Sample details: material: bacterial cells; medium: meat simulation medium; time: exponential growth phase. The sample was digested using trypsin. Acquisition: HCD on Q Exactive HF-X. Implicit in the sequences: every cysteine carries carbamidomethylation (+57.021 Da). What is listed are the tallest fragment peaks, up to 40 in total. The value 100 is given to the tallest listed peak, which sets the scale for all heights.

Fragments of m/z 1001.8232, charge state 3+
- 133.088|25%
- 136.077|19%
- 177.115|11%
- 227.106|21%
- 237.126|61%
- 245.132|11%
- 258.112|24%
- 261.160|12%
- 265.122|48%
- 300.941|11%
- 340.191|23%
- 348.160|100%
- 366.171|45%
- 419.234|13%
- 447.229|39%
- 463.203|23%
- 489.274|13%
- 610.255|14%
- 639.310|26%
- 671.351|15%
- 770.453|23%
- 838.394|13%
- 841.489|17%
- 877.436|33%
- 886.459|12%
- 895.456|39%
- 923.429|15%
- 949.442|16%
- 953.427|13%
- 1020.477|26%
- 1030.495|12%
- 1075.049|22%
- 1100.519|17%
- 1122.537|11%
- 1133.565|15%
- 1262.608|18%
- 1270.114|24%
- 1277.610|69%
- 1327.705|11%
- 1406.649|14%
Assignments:
m/z 838.39: y7
m/z 953.43: y8 +D
m/z 1277.61: y11 +PNI
m/z 639.31: y11^2
m/z 1406.65: y12 +E
m/z 1100.52: y19^2
m/z 1270.11: y22^2 +PEL
m/z 265.12: b2 +TY
m/z 366.17: b3 +T
m/z 348.16: b3-H2O
m/z 447.23: b4-H2O
m/z 237.13: a2
m/z 227.11: internal-PE
m/z 340.19: internal-PEL
m/z 610.26: internal-PYAYD
m/z 671.35: internal-PELPYA
m/z 136.08: imm. Y
Best candidate: TYTVPELPYAYDALEPNIDAETMHLH
Confidence: 90%
Chemical formula: C136H199N31O44S; Theoretical neutral mass: 3002.4008 Da; Explained intensity: 57%; Bond coverage: 8 of 25; Organism: Carnobacterium maltaromaticum; Cleavage: one end was not made by the enzyme; Residues the ladder does not order: T1-Y2, P5-L7, P8-L14, P16-I18, A20-H26